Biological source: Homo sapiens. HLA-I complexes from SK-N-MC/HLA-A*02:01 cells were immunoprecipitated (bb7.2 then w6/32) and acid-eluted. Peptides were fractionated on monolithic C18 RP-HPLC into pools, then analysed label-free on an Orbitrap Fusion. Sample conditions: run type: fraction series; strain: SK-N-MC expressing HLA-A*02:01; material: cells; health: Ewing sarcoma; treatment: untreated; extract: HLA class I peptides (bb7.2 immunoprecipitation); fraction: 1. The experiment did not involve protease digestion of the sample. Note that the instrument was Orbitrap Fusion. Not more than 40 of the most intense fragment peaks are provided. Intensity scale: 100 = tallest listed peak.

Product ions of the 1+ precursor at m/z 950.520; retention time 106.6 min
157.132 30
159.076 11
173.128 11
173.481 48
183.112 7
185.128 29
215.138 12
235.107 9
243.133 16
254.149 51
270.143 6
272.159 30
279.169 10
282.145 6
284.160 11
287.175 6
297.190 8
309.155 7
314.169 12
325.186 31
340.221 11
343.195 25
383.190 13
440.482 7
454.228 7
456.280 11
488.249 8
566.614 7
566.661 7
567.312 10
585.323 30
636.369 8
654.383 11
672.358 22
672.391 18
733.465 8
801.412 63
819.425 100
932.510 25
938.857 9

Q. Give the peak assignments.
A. y2 = 279.169, b2 = 185.128, b3 = 272.159, b4 = 343.195, b5 = 456.280, b6 = 585.323, b7 = 672.358, b8 = 819.425, b4-H2O = 325.186, b6-H2O = 567.312, b8-H2O = 801.412, a2 = 157.132, precursor-H2O = 932.510, internal SA = 159.076, internal LE-CO = 215.138, internal SF = 235.107, internal LE = 243.133, internal ALE = 314.169

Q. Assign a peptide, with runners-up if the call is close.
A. {"ALSALESFL": "very strong, 99%"}